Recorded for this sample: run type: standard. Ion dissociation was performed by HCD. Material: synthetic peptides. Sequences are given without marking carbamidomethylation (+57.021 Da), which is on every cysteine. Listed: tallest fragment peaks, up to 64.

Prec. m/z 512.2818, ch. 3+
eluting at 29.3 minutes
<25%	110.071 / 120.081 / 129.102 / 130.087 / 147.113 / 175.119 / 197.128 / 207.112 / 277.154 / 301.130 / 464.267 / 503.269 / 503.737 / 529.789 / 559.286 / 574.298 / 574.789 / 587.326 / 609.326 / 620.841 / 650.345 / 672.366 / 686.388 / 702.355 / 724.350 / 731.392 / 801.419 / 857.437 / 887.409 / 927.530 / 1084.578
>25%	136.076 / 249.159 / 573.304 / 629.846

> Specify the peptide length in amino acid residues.
The peptide is 13 residues long.

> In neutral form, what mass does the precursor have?
1533.824 Da, from (m/z − 1.00728) × 3.

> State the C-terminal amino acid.
Arginine, symbol R.

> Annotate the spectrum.
175.119 = y1 +R | 587.326 = y5 | 702.355 = y6 +D | 801.419 = y7 +V | 529.789 = y9^2+ +TR | 573.304 = y10^2+ +S | 629.846 = y11^2+ +L | 686.388 = y12^2+ +L | 277.154 = b2 +YL | 503.269 = b9^2+ | 620.841 = y11-H2O^2+ | 249.159 = a2 | 136.076 = imm(Y)

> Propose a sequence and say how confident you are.
YLLSTRVDGQVQR [99%]

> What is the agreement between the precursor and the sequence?
With a calculated m/z of 512.2827, the error comes to -1.8 ppm.

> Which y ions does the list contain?
y1, y5, y6, y7, y9, y10, y11 and y12.

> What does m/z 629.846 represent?
m/z 629.846 is identified as y11^2+, representing the last 11 residues (LSTRVDGQVQR), charge 2+.